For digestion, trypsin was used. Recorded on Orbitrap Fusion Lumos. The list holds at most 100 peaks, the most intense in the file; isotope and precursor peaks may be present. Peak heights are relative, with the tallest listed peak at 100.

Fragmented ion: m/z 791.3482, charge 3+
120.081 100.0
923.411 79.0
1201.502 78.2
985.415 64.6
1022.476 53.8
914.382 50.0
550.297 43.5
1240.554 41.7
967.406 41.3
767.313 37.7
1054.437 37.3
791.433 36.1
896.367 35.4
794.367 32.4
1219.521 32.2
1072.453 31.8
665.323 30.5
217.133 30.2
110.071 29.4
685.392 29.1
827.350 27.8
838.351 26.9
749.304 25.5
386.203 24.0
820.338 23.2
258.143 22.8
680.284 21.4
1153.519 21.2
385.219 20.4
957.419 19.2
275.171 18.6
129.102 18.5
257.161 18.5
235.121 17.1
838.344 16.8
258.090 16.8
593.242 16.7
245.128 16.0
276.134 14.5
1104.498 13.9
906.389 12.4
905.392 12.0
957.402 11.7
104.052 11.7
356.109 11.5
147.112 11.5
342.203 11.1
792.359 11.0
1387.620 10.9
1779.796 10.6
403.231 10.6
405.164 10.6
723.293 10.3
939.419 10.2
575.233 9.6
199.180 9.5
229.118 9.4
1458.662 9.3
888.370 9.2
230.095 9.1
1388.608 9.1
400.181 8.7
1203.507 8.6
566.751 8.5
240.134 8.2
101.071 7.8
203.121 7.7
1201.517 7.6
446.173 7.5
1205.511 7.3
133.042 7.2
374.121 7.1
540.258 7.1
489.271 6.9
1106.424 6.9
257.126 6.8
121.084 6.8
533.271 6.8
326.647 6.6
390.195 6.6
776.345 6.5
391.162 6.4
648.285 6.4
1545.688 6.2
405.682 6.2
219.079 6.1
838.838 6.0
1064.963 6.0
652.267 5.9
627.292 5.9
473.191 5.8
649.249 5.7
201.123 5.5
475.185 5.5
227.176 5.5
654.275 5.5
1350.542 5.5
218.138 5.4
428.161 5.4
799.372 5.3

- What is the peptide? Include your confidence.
  * FPC[+57.0215]STPHSAFSMVEEDFQQK	0.99

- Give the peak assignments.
  147.112 is y1 +K, 275.171 is y2 +Q, 403.231 is y3 +Q, 550.297 is y4 +F, 665.323 is y5 +D, 794.367 is y6 +E, 923.411 is y7 +E, 1022.476 is y8 +V, 1153.519 is y9 +M, 1240.554 is y10 +S, 1387.620 is y11 +F, 1458.662 is y12 +A, 1545.688 is y13 +S, 1779.796 is y15 +PH, 245.128 is b2 +FP, 405.164 is b3 +C[+57.0215], 593.242 is b5 +ST, 827.350 is b7 +PH, 914.382 is b8 +S, 985.415 is b9 +A, 566.751 is b10++ +F, 1219.521 is b11 +S, 1350.542 is b12 +M, 129.102 is y1-H2O, 257.161 is y2-H2O, 258.143 is y2-NH3, 385.219 is y3-H2O, 386.203 is y3-NH3, 533.271 is y4-NH3, 905.392 is y7-H2O, 906.389 is y7-NH3, 575.233 is b5-H2O, 896.367 is b8-H2O, 967.406 is b9-H2O, 1201.502 is b11-H2O, 217.133 is a2, 957.419 is a9, 201.123 is int(VE-CO), 219.079 is int(SM), 229.118 is int(VE), 230.095 is int(PC[+57.0215]-CO), 235.121 is int(PH), 257.126 is int(QQ), 258.090 is int(PC[+57.0215]), 276.134 is int(FQ), 356.109 is int(EED-H2O), 374.121 is int(EED), 391.162 is int(DFQ), 446.173 is int(PC[+57.0215]ST), 473.191 is int(VEED), 540.258 is int(PHSAF), 627.292 is int(PHSAFS), 680.284 is int(PC[+57.0215]STPH), 101.071 is imm Q, 104.052 is imm M, 110.071 is imm H, 120.081 is imm F, 133.042 is imm C(cam), 121.084 is imm F M+1, 218.138 is a2 M+1